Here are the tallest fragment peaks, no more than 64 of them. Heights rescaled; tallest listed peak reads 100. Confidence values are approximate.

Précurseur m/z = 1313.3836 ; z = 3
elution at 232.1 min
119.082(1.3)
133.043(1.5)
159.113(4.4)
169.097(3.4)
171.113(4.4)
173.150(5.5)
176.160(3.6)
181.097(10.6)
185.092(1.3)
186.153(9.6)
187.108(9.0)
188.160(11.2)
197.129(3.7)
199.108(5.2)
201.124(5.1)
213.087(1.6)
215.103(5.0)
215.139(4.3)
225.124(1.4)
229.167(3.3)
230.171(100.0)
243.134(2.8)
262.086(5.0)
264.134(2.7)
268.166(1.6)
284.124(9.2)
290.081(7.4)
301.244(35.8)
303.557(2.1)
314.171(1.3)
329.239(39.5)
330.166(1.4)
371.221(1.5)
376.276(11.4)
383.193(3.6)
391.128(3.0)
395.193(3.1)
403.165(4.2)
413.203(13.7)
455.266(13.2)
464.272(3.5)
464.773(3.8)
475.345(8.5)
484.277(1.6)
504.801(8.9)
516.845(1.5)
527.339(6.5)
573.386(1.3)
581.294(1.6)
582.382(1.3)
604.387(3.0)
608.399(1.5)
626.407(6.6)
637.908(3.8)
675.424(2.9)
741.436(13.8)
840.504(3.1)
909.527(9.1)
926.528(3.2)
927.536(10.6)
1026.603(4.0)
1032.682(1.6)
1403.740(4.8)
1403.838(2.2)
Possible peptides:
1. [+229.1629]-VPTVDVSVVDLTC[+57.0215]ELETPTTYDEIK[+229.1629]AEVK[+229.1629]	0.99
PTMs: a TMT 6/10/11-plex tag on the N-terminus, carbamidomethylation on C13, a TMT 6/10/11-plex tag on K25 and a TMT 6/10/11-plex tag on K29
Molecular formula: C166[13C]12H292N35[15N]3O58S
Calculated mass: 3937.1102 Da
Error: +4.8 ppm
Backbone bonds with an ion: 15 of 28
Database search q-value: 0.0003
Organism: Emiliania huxleyi
Residues the ladder does not order: P2-T3, V9-T17, P18-D22
Marked peaks: 133.043 is C(cam) immonium; 230.171 is intact tag; 301.244 is a1+; 314.171 is internal VDV; 329.239 is b1+; 330.166 is internal DLT; 376.276 is y1+; 391.128 is internal TC[+57.0215]E; 403.165 is internal C[+57.0215]EL; 413.203 is internal PTVD; 475.345 is y2+; 516.845 is y5++; 527.339 is b3+; 573.386 is y6++; 604.387 is y3+; 608.399 is b4-H2O+; 626.407 is b4+; 637.908 is y7++; 675.424 is y4+; 741.436 is b5+; 840.504 is b6+; 909.527 is b7-H2O+; 926.528 is y12++; 927.536 is b7+; 1026.603 is b8+; 1032.682 is y5+

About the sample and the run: Source organism: Emiliania huxleyi. The digesting enzyme was trypsin. For these measurements the instrument was Q Exactive HF and fragmentation was done by HCD.